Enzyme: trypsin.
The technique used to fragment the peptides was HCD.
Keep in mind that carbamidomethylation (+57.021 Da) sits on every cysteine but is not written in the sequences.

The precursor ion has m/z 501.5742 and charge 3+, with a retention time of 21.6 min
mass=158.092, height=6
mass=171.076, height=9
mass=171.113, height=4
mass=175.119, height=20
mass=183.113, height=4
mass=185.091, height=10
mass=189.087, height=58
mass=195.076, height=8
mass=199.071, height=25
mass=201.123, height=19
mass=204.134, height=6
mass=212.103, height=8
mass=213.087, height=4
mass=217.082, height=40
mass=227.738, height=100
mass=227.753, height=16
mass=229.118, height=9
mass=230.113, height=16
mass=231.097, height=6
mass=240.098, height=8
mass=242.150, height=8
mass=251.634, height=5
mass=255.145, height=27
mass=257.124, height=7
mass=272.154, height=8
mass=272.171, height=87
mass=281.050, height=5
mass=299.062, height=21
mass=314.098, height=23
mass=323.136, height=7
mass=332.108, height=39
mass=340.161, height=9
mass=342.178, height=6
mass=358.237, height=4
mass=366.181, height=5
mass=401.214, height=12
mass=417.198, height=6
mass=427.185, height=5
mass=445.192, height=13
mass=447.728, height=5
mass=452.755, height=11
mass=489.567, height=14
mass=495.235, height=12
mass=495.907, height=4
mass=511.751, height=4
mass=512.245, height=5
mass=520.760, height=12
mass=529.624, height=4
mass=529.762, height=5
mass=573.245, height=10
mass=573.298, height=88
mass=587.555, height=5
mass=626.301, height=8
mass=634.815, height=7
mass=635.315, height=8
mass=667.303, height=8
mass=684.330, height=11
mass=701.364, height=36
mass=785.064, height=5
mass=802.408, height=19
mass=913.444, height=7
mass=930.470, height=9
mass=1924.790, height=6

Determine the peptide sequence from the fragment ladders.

At charge 3+, a precursor m/z of 501.5742 gives a neutral mass of 1501.701 Da.

Take water plus a proton (19.018) as the start and read the y series from the C-terminus:
y1 175.119: +156.101 = R
y2 272.171: +97.052 = P
y3 401.214: +129.043 = E
y5 573.298: +172.084 = a gap that fits A + T (order open)
y6 701.364: +128.066 = Q
y7 802.408: +101.044 = T
y8 930.470: +128.062 = Q
Step from the last y ion to MH+: 572.24 = a stretch of undetermined residues

b ladder, read from the N-terminal end, beginning with a proton (1.007):
b2 217.082: +216.075 = a gap that fits D + T, or E + S (order open)
b3 332.108: +115.026 = D
b4 445.192: +113.084 = L/I
b5 573.245: +128.053 = Q

Sequence with mass gaps: <gap 216.075>DLQQTQ<gap 172.084>EPR. Each L may be isoleucine.

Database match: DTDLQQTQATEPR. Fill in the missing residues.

- DT: calculated 216.075, observed 216.075
- AT: calculated 172.085, observed 172.084
Total: 1501.701 Da calculated, 1501.701 Da from the precursor.

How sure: very high, 99%
Fragment assignments:
y1-NH3	158.092
y1	175.119
a2	189.087
b2-H2O	199.071
DL-CO internal	201.123
QT-H2O internal	212.103
TE-H2O internal	213.087
b2	217.082
DL internal	229.118
QT internal	230.113
TE internal	231.097
LQ internal	242.150
y4(2+)	251.634
y2-NH3	255.145
QQ internal	257.124
y2	272.171
b3-H2O	314.098
b3	332.108
y6-H2O(2+)	342.178
y3	401.214
a4	417.198
b4-H2O	427.185
b4	445.192
y9-H2O(2+)	520.760
y9(2+)	529.762
b5	573.245
y5	573.298
y11-H2O(2+)	634.815
y11-H2O(2+) isotope	635.315
y6-NH3	684.330
y6	701.364
y7	802.408
y8-NH3	913.444
y8	930.470